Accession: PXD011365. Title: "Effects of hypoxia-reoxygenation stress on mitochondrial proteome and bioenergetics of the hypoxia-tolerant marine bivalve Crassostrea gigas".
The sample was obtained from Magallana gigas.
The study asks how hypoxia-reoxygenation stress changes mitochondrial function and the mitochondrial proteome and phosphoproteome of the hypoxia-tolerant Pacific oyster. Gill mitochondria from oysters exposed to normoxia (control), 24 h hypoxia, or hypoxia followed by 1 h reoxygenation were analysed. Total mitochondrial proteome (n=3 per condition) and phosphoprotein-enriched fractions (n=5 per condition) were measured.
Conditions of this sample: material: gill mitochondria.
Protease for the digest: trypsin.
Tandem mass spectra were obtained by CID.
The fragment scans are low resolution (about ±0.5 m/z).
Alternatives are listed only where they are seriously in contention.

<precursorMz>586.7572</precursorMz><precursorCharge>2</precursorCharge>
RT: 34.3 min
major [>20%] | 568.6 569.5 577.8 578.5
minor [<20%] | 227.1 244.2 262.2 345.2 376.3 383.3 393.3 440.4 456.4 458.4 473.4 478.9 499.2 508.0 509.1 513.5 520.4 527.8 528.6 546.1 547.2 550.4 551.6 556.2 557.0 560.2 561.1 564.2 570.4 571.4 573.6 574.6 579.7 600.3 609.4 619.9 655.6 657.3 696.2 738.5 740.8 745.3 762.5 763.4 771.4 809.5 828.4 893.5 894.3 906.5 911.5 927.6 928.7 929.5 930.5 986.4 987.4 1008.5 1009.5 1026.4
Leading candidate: WGTGNTYMDK
Confidence: 0.99
Chemical formula: C51H73N13O17S
Theoretical neutral mass: 1171.4968 Da
Backbone bonds with an ion: 8 of 9
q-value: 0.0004
Observed mass: 1171.500 Da
Peak identities: y2 = 262.2, b3 = 345.2, y3-NH3 = 376.3, y3 = 393.3, y8-H2O++ = 456.4, y4 = 556.2, precursor-H2O++ = 577.8, b6-NH3 = 600.3, y5 = 657.3, b7-NH3 = 763.4, y7 = 828.4, y8 = 929.5, y8 isotope = 930.5, y9 = 986.4, y9 isotope = 987.4, b9 = 1026.4